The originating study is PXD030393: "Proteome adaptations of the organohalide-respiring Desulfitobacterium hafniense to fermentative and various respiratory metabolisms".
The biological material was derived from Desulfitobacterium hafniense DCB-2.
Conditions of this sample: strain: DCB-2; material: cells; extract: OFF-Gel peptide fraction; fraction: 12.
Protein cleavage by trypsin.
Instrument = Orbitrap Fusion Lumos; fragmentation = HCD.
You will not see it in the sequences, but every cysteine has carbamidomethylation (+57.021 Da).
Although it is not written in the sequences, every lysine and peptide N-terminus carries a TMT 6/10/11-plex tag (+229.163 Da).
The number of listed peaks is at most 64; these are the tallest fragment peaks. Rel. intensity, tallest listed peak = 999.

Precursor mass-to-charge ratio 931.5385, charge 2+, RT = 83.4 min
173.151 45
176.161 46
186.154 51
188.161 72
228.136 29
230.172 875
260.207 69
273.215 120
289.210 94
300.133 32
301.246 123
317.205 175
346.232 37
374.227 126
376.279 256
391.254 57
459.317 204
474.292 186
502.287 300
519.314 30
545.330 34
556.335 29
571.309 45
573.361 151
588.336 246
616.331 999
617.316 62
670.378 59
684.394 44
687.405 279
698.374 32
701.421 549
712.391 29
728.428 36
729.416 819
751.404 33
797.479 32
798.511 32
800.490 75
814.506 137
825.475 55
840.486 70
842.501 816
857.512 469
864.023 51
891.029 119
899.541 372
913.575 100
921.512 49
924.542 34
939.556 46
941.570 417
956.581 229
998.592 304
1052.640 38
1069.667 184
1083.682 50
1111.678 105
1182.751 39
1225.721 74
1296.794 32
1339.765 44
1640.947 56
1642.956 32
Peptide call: SGQNILVGINNM[+15.9949]K 99%
Calculated mass: 1861.0497 Da
Mass error: +6.8 ppm
Bond coverage: 12 of 12
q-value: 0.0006
Protein: Flagellin (Dhaf_4189, B8FTV4)
Taxon: Desulfitobacterium hafniense
Stretches of unproven order: none
Fragment annotation:
173.151 45 unknown
176.161 46 unknown
186.154 51 unknown
188.161 72 unknown
228.136 29 int NI
230.172 875 cleaved tag
260.207 69 unknown
273.215 120 unknown
289.210 94 a1
300.133 32 int GQN
301.246 123 unknown
317.205 175 b1
346.232 37 a2
374.227 126 b2
376.279 256 y1
391.254 57 unknown
459.317 204 y2-CH4SO
474.292 186 a3
502.287 300 b3
519.314 30 unknown
545.330 34 unknown
556.335 29 unknown
571.309 45 unknown
573.361 151 y3-CH4SO
588.336 246 a4
616.331 999 b4
617.316 62 unknown
670.378 59 unknown
684.394 44 unknown
687.405 279 y4-CH4SO
698.374 32 unknown
701.421 549 a5
712.391 29 b5-NH3
728.428 36 unknown
729.416 819 b5
751.404 33 y4
797.479 32 unknown
798.511 32 unknown
800.490 75 y5-CH4SO
814.506 137 a6
825.475 55 b6-NH3
840.486 70 unknown
842.501 816 b6
857.512 469 y6-CH4SO
864.023 51 unknown
891.029 119 unknown
899.541 372 prec-CH4SO(2+)
913.575 100 a7
921.512 49 y6
924.542 34 b7-NH3
939.556 46 unknown
941.570 417 b7
956.581 229 y7-CH4SO
998.592 304 b8
1052.640 38 unknown
1069.667 184 y8-CH4SO
1083.682 50 a9
1111.678 105 b9
1182.751 39 y9-CH4SO
1225.721 74 b10
1296.794 32 y10-CH4SO
1339.765 44 b11
1640.947 56 unknown
1642.956 32 unknown